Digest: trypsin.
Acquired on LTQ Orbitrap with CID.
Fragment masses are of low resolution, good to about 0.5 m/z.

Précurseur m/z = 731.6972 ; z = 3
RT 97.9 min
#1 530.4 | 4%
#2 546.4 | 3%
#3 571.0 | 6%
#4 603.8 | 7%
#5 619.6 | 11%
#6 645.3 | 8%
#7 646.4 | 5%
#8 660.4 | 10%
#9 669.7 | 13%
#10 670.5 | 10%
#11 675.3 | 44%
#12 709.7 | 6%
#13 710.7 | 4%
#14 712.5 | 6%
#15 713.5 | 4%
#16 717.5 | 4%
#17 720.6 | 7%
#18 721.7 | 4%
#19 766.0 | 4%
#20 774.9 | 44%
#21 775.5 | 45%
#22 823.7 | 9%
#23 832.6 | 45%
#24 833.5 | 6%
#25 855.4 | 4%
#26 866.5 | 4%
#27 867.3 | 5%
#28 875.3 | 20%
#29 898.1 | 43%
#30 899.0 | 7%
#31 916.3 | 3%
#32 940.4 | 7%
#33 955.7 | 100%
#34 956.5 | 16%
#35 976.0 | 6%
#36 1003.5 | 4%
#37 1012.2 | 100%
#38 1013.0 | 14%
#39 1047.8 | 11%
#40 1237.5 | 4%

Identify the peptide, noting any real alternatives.
VAIDMDPITPHAFDNVYFK
Confidence: very high, 99%

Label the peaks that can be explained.
530.4	b5
571.0	y9(2+)
619.6	y10(2+)
645.3	b6
669.7	y11(2+) or y17-NH3(3+)
675.3	y17(3+)
774.9	y13(2+)
823.7	y14-H2O(2+)
832.6	y14(2+)
855.4	b8
898.1	y15(2+)
955.7	y16(2+)
1003.5	y8
1012.2	y17(2+)
1047.8	y18(2+)
1237.5	y10

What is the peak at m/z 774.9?
m/z 774.9 is identified as y13(2+), representing the last 13 residues (PITPHAFDNVYFK), charge 2+.

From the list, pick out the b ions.
b5, b6 and b8.